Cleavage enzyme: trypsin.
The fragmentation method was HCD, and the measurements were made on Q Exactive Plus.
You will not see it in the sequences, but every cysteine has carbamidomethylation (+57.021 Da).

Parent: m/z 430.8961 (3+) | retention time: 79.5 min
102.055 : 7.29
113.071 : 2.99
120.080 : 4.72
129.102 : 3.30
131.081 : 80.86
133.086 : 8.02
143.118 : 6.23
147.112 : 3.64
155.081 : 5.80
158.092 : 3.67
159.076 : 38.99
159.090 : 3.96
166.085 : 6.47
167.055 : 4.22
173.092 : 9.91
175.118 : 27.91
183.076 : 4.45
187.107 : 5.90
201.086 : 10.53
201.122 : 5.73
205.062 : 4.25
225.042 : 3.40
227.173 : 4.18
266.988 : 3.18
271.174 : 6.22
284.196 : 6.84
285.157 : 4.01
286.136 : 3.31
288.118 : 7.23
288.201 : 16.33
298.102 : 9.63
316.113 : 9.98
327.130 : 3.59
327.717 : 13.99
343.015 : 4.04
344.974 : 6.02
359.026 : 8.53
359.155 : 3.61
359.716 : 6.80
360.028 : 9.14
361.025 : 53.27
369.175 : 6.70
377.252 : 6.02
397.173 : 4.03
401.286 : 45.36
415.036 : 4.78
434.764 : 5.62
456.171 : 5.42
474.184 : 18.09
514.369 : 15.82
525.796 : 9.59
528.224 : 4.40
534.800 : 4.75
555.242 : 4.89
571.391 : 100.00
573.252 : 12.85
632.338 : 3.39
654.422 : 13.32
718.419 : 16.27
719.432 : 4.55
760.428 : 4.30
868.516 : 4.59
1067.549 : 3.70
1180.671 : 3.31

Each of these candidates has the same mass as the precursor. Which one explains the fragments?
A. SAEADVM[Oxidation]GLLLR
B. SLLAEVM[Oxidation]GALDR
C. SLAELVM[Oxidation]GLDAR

The answer is A. The b and y ions that match come to 12 for A, 2 for B and 2 for C.

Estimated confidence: 0.99
Assigned peaks:
y1+: 175.118
y2+: 288.201
y3+: 401.286
y4+: 514.369
y5+: 571.391
y6+: 718.419
y6++: 359.716
b2+: 159.076
b3+: 288.118
b4+: 359.155
b5+: 474.184
b6+: 573.252
y1-NH3+: 158.092
y2-NH3+: 271.174
y6-CH4SO++: 327.717
b5-H2O+: 456.171
b6-H2O+: 555.242
a2+: 131.081
internal AE-CO: 173.092
internal AE-H2O: 183.076
internal AE: 201.086
internal M[Oxidation]G: 205.062
internal LL: 227.173
internal GLL: 284.196
internal EAD-H2O: 298.102
internal EAD: 316.113
Imm-E: 102.055